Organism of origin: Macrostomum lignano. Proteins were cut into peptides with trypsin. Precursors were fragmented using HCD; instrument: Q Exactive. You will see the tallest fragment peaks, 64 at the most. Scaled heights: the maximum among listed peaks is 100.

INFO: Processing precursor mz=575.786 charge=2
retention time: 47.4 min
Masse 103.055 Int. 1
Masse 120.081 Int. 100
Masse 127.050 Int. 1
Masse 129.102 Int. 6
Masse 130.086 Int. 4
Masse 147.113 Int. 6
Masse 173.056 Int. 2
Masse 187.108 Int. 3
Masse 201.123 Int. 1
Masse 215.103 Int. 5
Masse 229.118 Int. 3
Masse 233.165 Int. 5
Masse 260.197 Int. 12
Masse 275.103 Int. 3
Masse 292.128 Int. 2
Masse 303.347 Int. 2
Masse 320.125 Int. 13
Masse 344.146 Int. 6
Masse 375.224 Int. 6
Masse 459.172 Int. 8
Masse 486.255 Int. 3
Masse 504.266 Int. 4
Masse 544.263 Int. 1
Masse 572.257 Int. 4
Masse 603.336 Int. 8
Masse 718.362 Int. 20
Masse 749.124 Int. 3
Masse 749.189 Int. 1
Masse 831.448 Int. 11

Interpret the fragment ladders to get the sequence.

Charge 2+ and m/z 575.786 put the neutral mass of the precursor at 1149.557 Da.

y ladder, read from the C-terminal end, beginning with water plus a proton (19.018):
y1 147.113: +128.095 = K
y2 260.197: +113.084 = L/I
y3 375.224: +115.027 = D
y4 504.266: +129.042 = E
y5 603.336: +99.070 = V
y6 718.362: +115.026 = D
y7 831.448: +113.086 = L/I
MH+ minus the last y ion: 319.12 = a gap, left open

In the b series, reading runs from the N-terminus and begins at a proton (1.007):
b2 173.056: +172.049 = tentatively D + G, order unknown
b3 320.125: +147.069 = F

Sequence with mass gaps: <gap 172.049>FLDVEDLK. L = Leu or Ile.

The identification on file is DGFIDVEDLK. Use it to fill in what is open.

172.049: DG, 172.048 by calculation
Total: 1149.555 Da calculated, 1149.557 Da from the precursor.

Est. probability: 0.99
Labelled peaks: 120.081: immonium F; 718.362: y6; 320.125: b3; 260.197: y2; 831.448: y7; 603.336: y5; 459.172: int DVED; 344.146: int DVE; 129.102: y1-H2O; 375.224: y3; 147.113: y1; 215.103: int DV; 504.266: y4; 130.086: y1-NH3; 187.108: int DV-CO; 229.118: int ID; 486.255: y4-H2O; 292.128: a3; 173.056: b2; 201.123: int ID-CO